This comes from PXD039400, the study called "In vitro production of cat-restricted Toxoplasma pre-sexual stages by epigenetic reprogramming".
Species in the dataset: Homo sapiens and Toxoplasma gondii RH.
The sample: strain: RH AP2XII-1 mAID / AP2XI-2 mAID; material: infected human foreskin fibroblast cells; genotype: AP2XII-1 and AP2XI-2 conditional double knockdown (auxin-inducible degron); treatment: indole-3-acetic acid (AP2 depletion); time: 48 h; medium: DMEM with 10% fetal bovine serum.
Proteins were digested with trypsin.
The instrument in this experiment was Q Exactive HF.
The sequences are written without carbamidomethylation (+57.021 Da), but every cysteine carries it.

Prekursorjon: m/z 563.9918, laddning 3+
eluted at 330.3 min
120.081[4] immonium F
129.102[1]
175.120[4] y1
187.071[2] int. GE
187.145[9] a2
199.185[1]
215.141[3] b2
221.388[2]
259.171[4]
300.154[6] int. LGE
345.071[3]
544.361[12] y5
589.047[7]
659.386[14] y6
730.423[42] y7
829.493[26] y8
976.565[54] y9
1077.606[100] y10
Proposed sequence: TLGEIVTFVADAVKAR
Confidence: 99%
Mods: none | Molecular formula: C76H128N20O23 | Theoretical neutral mass: 1688.9461 Da | Mass error: +4.4 ppm | Intensity explained: 94% | Backbone bonds with an ion: 8 of 15 | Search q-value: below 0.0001